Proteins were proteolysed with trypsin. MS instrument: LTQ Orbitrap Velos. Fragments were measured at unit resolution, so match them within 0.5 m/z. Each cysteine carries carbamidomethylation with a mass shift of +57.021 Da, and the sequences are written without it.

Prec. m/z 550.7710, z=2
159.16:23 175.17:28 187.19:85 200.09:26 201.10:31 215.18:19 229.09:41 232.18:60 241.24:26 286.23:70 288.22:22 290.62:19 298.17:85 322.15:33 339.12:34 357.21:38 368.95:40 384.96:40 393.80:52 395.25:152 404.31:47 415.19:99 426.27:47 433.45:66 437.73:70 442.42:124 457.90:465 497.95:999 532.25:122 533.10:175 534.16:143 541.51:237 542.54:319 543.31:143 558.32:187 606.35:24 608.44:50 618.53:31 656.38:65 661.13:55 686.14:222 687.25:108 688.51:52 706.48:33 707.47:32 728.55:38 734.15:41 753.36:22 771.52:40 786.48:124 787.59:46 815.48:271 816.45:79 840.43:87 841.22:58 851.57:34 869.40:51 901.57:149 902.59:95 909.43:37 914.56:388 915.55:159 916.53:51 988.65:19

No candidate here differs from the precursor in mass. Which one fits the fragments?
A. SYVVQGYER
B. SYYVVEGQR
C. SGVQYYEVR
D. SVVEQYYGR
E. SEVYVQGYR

Select D (SVVEQYYGR). Per candidate, the matched b and y ions number 1 for A, 2 for B, 1 for C, 14 for D and 4 for E.

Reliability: 99%
Ions assigned: 175.17 y1 +R, 232.18 y2 +G, 395.25 y3 +Y, 558.32 y4 +Y, 686.14 y5 +Q, 815.48 y6 +E, 914.56 y7 +V, 457.90 y7++, 187.19 b2 +SV, 286.23 b3 +V, 415.19 b4 +E, 706.48 b6 +QY, 869.40 b7 +Y, 215.18 y2-NH3, 688.51 b6-H2O, 851.57 b7-H2O, 909.43 b8-NH3, 159.16 a2, 687.25 y5 M+1, 816.45 y6 M+1, 915.55 y7 M+1